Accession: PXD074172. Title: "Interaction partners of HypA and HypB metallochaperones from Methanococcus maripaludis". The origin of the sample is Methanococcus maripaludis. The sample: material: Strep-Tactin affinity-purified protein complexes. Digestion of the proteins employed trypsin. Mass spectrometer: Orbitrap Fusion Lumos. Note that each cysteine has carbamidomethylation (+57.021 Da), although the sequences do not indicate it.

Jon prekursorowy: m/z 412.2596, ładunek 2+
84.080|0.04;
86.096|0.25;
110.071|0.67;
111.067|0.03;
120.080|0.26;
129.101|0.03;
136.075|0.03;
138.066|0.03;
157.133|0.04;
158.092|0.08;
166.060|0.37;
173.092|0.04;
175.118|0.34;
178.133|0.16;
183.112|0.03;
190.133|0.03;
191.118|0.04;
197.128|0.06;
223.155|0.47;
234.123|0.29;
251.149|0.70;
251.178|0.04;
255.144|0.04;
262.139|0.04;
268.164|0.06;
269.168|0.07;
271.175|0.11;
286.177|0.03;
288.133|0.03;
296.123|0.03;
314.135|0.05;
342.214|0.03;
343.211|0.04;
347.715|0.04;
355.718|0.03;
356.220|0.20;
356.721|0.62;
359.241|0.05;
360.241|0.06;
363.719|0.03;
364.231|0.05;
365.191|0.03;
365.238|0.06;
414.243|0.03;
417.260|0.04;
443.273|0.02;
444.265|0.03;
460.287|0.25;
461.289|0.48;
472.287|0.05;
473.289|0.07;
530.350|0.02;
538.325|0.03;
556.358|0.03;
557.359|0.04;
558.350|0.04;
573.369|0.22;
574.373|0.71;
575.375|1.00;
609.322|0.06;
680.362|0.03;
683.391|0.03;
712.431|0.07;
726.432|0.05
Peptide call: LHITALR
Probability correct: 0.98
Also possible: none found
Mods: none; Molecular formula: C37H66N12O9; Calculated mass: 822.5076 Da; Explained intensity: 37%; Bond coverage: 5 of 6; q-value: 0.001; Residues whose order the peaks leave open: A5-L6
Peak identities:
175.12 → y1
359.24 → y3
460.29 → y4
573.37 → y5
355.72 → y6^2+
251.15 → b2
364.23 → b3
158.09 → y1-NH3
271.18 → y2-NH3
342.21 → y3-NH3
223.16 → a2
268.16 → internal ITA-H2O
286.18 → internal ITA
86.10 → Imm-L/I
110.07 → Imm-H